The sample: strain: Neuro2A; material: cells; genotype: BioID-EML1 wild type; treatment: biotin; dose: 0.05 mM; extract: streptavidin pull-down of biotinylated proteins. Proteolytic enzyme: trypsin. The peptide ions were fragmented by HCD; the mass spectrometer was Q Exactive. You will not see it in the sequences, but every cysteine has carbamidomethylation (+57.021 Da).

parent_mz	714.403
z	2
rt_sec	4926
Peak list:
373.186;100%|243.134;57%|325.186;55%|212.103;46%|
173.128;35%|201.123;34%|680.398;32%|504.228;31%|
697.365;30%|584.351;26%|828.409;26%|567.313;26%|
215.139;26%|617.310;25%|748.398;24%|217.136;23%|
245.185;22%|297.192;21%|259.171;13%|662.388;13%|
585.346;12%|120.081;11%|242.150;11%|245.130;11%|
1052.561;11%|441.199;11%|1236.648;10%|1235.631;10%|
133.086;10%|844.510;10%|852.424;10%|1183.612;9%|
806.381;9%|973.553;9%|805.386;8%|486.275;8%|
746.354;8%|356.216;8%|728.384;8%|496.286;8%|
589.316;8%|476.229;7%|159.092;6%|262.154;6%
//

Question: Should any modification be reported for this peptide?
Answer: No, none to report.

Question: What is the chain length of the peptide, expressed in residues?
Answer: 12 residues in total.

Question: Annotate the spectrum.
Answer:
245.185	y2
748.398	y6
243.134	b2
356.216	b3
567.313	b5
680.398	b6
1052.561	b9
1183.612	b10
486.275	y4-H2O
662.388	b6-H2O
215.139	a2
325.186	int IPN
373.186	int PFQ
504.228	int PFQM
617.310	int PFQML
697.365	int PNIPFQ
120.081	immonium F

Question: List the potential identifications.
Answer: ELIPNIPFQMLL [99%]